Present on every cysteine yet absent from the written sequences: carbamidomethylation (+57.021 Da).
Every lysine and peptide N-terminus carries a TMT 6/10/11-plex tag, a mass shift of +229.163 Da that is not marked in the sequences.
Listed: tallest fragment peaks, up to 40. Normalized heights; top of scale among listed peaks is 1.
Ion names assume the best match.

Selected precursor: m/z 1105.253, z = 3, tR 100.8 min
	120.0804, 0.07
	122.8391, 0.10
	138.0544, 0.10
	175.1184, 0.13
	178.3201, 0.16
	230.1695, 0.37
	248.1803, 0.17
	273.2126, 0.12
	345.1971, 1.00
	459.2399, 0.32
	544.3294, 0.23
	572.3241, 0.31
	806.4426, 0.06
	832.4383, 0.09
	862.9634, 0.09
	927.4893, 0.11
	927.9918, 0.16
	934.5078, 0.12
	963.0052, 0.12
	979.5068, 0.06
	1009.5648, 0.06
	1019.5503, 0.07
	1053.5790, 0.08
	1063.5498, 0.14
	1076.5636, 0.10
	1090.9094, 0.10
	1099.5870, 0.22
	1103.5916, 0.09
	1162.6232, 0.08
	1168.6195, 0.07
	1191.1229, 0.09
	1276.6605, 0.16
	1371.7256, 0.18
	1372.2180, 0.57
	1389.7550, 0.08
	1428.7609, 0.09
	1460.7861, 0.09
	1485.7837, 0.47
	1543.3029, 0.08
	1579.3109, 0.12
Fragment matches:
175.1184: y1
806.4426: y7
934.5078: y8
1063.5498: y9
1162.6232: y10
1276.6605: y11
1389.7550: y12
1460.7861: y13
1009.5648: y16^2
1103.5916: y18^2
1371.7256: y22^2
345.1971: b1
459.2399: b2
572.3241: b3
832.4383: b5
979.5068: b6
862.9634: b11^2
927.4893: b12^2
963.0052: b13^2
1019.5503: b14^2
1076.5636: b15^2
544.3294: a3
1099.5870: parent-NH3^3
120.0804: immonium F
230.1695: cleaved tag
927.9918: b12^2 iso1
1372.2180: y22^2 iso1
Candidate: N(+0.98)NIPYFETSAKEAINVEQAFQTIAR
P(correct): 98%
Also possible: none
Molecular formula: C143[13C]8H235N35[15N]2O46
Organism: Homo sapiens
Residues the ladder does not order: P4-Y5, T8-S9, A10-K11, A19-A24

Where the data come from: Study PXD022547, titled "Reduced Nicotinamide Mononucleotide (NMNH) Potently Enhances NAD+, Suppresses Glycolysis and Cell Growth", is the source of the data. Derived from Homo sapiens. Sample details: material: cultured cells. Protease for the digest: trypsin. The spectra come from Orbitrap Fusion Lumos, and fragmentation was by HCD.